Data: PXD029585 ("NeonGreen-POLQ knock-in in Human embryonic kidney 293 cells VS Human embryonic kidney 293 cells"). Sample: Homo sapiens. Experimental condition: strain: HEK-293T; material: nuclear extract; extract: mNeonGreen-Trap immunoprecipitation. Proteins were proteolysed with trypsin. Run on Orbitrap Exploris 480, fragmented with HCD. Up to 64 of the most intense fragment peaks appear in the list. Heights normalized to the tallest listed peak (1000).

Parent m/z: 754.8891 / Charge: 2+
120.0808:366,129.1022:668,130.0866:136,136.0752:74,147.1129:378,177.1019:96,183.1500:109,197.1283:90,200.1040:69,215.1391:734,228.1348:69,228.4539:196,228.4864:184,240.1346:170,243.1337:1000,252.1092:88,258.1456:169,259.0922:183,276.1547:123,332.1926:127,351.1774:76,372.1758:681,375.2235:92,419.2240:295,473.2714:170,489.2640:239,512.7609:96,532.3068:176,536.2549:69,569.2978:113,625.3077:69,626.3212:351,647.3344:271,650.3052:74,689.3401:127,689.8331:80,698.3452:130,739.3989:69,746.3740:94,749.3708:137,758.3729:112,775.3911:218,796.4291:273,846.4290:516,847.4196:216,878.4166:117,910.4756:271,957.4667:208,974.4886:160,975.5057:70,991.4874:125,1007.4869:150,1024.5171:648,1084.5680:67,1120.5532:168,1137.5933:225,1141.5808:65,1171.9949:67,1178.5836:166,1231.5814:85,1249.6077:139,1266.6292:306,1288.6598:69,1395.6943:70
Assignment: IEEINNGLHNVEK
Confidence in the match: 99%
Other candidates: n/a
Theoretical neutral mass: 1507.7631 Da
Error: +0.4 ppm
Explained intensity: 62%
Source protein: Nesprin-2 (SYNE2, Q8WXH0)
Neutral mass: 1507.764 Da
Marked peaks:
y1-H2O	129.1022
y1-NH3	130.0866
y1	147.1129
a2	215.1391
int(IN)	228.1348
b2	243.1337
int(HN)	252.1092
y2-H2O	258.1456
int(EE)	259.0922
y2	276.1547
int(HNV)	351.1774
b3	372.1758
y3	375.2235
y4	489.2640
y9++	512.7609
y10++	569.2978
y11-NH3++	625.3077
y5	626.3212
y12-H2O++	689.3401
y12-NH3++	689.8331
y12++	698.3452
y6	739.3989
parent-NH3++	746.3740
y7	796.4291
y8	910.4756
y9-NH3	1007.4869
y9	1024.5171
y10-NH3	1120.5532
y10	1137.5933
y11-NH3	1249.6077
y11	1266.6292
y12	1395.6943
Probable second peptide in the scan: KSEKPLENGTGFQAQDISGQK [z=3] - y3 332.1926, y4 419.2240, b4 473.2714, y5 532.3068, y6 647.3344, y7 775.3911, y8 846.4290, y9 974.4886, b10 1084.5680, b11 1141.5808, y11 1178.5836